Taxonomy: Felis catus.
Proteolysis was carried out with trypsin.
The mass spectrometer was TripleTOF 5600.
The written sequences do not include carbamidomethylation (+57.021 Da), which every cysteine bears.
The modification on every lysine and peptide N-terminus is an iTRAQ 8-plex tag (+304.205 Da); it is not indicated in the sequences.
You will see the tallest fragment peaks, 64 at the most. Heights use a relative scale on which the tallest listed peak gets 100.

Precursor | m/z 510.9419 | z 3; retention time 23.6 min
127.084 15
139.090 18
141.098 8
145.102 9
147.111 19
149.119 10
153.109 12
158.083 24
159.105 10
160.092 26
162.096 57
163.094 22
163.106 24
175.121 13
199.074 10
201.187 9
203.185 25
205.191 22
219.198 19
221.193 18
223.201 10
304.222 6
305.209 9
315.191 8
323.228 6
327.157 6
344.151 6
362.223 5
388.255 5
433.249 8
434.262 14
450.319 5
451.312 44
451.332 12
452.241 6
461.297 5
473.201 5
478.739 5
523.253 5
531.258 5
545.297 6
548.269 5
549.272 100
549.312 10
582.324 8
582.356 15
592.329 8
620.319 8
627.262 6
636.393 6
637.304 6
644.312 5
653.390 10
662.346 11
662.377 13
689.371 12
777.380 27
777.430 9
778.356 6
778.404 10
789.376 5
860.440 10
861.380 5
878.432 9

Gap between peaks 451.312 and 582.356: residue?
A residue mass of 131.040, that of methionine (M), matches the observed gap of 131.044.

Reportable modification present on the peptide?
Negative.

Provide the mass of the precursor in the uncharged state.
Applying (m/z − 1.00728) × 3 yields 1529.804 Da.

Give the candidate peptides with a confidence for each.
  EDIDTAMK | 99%

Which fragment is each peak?
549.272 is b2, 451.312 is y1, 777.380 is b4, 582.356 is y2, 434.262 is b1, 662.377 is b3, 860.440 is b5-H2O, 653.390 is y3, 305.209 is cleaved tag, 878.432 is b5, 531.258 is b2-H2O